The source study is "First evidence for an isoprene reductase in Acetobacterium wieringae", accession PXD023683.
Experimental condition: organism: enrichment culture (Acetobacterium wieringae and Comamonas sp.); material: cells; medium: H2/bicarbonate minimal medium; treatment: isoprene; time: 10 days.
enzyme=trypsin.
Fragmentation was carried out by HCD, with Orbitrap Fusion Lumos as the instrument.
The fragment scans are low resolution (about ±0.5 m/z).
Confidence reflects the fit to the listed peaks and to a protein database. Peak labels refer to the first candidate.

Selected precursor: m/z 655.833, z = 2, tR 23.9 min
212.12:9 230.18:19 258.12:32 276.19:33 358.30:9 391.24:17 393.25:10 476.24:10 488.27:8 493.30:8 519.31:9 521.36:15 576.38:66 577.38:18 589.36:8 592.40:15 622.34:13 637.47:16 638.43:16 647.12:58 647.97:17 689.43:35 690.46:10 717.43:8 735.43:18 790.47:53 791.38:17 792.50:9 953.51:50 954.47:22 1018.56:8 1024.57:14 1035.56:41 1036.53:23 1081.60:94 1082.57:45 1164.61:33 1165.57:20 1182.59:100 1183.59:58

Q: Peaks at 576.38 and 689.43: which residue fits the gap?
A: The observed gap, 113.05, agrees with the residue mass of leucine or isoleucine (L/I), 113.08.

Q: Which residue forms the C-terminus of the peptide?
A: Lysine, K.

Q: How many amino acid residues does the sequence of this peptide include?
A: It contains 12 residues.

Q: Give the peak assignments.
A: y2 (276.19) | y3 (391.24) | y4 (519.31) | y5 (576.38) | y6 (689.43) | y7 (790.47) | y8 (953.51) | y9 (1024.57) | y10 (1081.60) | y11 (1182.59) | b2 (230.18) | b4 (358.30) | b5 (521.36) | b6 (622.34) | b7 (735.43) | b8 (792.50) | b10 (1035.56) | b11 (1164.61) | b2-H2O (212.12) | b7-H2O (717.43) | b10-NH3 (1018.56) | a5 (493.30) | prec-H2O^2+ (647.12) | y5 isotope (577.38) | y6 isotope (690.46) | y7 isotope (791.38) | y8 isotope (954.47) | b10 isotope (1036.53) | y10 isotope (1082.57) | y11 isotope (1183.59)

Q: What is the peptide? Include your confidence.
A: KTGAYTIGQDEK (prob. 99%)

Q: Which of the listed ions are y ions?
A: y2, y3, y4, y5, y6, y7, y8, y9, y10 and y11.

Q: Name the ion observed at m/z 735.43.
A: m/z 735.43 is b7: the first 7 residues (KTGAYTI), charge 1+.

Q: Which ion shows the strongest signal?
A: mz=1182.59; ion=y11; description=the last 11 residues (TGAYTIGQDEK), charge 1+

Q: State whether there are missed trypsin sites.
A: Uncut after K1; total 1.